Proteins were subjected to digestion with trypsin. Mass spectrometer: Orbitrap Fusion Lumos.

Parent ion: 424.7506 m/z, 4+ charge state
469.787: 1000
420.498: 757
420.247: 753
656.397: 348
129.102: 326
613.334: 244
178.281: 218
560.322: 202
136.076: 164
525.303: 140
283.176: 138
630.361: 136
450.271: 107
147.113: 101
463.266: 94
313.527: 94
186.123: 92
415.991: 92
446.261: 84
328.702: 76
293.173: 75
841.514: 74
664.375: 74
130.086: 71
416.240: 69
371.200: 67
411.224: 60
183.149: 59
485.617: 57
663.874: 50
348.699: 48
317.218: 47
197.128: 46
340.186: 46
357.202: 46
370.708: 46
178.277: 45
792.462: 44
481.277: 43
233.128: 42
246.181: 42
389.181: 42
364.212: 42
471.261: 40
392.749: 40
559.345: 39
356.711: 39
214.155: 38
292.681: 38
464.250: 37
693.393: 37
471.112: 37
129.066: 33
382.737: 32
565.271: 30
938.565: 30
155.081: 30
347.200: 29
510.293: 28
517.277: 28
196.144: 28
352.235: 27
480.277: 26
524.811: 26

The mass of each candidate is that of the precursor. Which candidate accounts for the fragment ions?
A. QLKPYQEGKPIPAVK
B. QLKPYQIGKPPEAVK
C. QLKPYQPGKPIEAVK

C fits best. For the b and y ions, the match counts are 9 for A, 10 for B and 15 for C.

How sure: 99%
Peak labels: 129.102 [y1-H2O], 130.086 [y1-NH3], 136.076 [Y immonium], 147.113 [y1], 155.081 [internal PG], 186.123 [internal GK], 214.155 [a2], 246.181 [y2], 283.176 [internal PGK], 313.527 [y9+++], 317.218 [y3], 328.702 [y6++], 340.186 [internal PIE], 352.235 [b3-H2O], 370.708 [b6-H2O++], 371.200 [b6-NH3++], 389.181 [internal PYQ], 392.749 [y7++], 411.224 [internal PIEA], 420.247 [p-H2O++++], 420.498 [p-NH3++++], 446.261 [y4], 450.271 [b4-NH3], 469.787 [y9++], 485.617 [y13+++], 510.293 [internal PIEAV], 517.277 [internal KPYQ], 524.811 [y10-H2O++], 525.303 [y10-NH3++], 559.345 [y5], 560.322 [b10-H2O++], 613.334 [b5-NH3], 630.361 [b5], 656.397 [y6], 663.874 [y12++], 664.375 [y12++ isotope], 841.514 [y8], 938.565 [y9]